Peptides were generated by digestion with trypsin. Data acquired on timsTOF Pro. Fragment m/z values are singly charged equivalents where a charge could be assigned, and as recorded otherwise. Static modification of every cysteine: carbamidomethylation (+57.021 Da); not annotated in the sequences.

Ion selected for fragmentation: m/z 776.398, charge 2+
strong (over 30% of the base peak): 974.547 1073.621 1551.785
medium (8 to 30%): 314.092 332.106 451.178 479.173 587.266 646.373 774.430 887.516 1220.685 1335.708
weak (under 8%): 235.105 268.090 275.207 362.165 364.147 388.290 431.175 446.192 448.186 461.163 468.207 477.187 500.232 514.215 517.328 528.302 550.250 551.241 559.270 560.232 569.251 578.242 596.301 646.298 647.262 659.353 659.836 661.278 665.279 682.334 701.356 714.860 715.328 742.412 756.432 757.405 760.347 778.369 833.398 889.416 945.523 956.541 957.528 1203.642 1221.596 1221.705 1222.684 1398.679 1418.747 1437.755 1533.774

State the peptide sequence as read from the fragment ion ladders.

The precursor at m/z 776.398 with charge 2+ has a neutral mass of 1550.781 Da.

y ladder from the C-terminus, baseline water + proton = 19.018:
y2 275.207: +256.189 = a mass that would fit K + K
y3 388.290: +113.083 = L/I
y4 517.328: +129.038 = E
y5 646.373: +129.045 = E
y6 774.430: +128.057 = Q
y7 887.516: +113.086 = L/I
y8 974.547: +87.031 = S
y9 1073.621: +99.074 = V
y10 1220.685: +147.064 = F
y11 1335.708: +115.023 = D
Mass difference, last y ion to MH+: 216.08 = possibly D + T, or E + S (order not shown)

The b ladder begins at 1.007 (a proton) and is read from the N-terminus:
b? 332.106: +331.099 = an unread stretch
b? 479.173: +147.067 = F
b? 578.242: +99.069 = V
b? 665.279: +87.037 = S
b? 778.369: +113.090 = L/I

Combined: <216.08>DFVSLQEEL<256.189>. These steps give only the mass of each gap. Any L could be I.

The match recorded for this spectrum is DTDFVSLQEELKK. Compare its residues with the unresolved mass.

DT accounts for the 216.08 gap (calc. 216.075).
KK accounts for the 256.189 gap (calc. 256.190).
The whole peptide comes to 1550.783 Da, against 1550.781 measured.

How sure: 99%
Assigned peaks: 974.547 = y8 | 1551.785 = p | 1073.621 = y9 | 332.106 = b3 | 887.516 = y7 | 774.430 = y6 | 479.173 = b4 | 451.178 = a4 | 646.373 = y5 | 1335.708 = y11 | 314.092 = b3-H2O | 1220.685 = y10 | 578.242 = b5 | 647.262 = b6-H2O | 500.232 = internal LQEE | 957.528 = y8-NH3 | 388.290 = y3 | 757.405 = y6-NH3 | 275.207 = y2 | 550.250 = a5 | 665.279 = b6 | 517.328 = y4 | 659.836 = y11-NH3^2 | 760.347 = b7-H2O | 461.163 = b4-H2O | 560.232 = b5-H2O | 756.432 = y6-H2O | 1418.747 = y12-H2O | 1203.642 = y10-NH3 | 659.353 = y11-H2O^2 | 956.541 = y8-H2O | 528.302 = y9-H2O^2 | 778.369 = b7 | 364.147 = internal TDF